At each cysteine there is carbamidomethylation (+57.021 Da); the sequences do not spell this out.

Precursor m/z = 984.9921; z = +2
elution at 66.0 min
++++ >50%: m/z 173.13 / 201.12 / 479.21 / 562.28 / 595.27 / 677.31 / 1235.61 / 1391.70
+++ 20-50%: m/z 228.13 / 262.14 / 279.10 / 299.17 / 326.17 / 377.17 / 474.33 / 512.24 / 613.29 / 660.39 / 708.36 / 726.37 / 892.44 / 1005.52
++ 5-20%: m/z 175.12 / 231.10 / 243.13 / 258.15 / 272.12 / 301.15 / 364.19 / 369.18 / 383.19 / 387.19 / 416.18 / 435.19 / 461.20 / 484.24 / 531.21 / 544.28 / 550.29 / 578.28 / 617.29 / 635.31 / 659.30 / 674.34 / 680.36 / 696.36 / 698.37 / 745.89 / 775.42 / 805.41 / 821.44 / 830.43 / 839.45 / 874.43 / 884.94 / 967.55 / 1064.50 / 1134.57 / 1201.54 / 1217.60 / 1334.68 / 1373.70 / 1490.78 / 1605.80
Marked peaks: y2 +DK (262.14), y3 +D (377.17), y5 +GK (562.28), y6 +N(deam) (677.31), y7 +K (805.41), y8 +S (892.44), y9 +I (1005.52), y10 +E (1134.57), y11 +T (1235.61), y12 +V (1334.68), y13 +G (1391.70), y13^2+ (696.36), y14 +V (1490.78), y14^2+ (745.89), y15 +D (1605.80), y16^2+ +Y (884.94), b2 +SI (201.12), b3 +Y (364.19), b4 +D (479.21), b5 +V (578.28), b6 +G (635.31), y5-H2O (544.28), y6-H2O (659.30), y8-H2O (874.43), y11-H2O (1217.60), y13-H2O (1373.70), b4-H2O (461.20), b6-H2O (617.29), a2 (173.13), a5 (550.29), internal TE (231.10), internal EI (243.13), internal GVT (258.15), internal DVG (272.12), internal YD (279.10), internal KN(deam)G (301.15), internal GVTE (387.19), internal N(deam)GKD (416.18), internal YDVG (435.19)
First choice: SIYDVGVTEISKN(deam)GKDDK
P(correct): 99%
PTMs: deamidation on N13; Calculated mass: 1967.9688 Da; Error: +0.4 ppm; Bonds covered: 14 of 17; Source protein: Urocanate hydratase (hutU, D5RDU2); Measured neutral mass: 1967.970 Da

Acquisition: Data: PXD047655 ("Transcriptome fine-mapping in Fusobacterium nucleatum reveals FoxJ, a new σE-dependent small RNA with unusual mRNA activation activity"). The origin of the sample is Fusobacterium nucleatum subsp. nucleatum ATCC 23726. Protease used: trypsin. Which instrument and fragmentation? Orbitrap Fusion and HCD.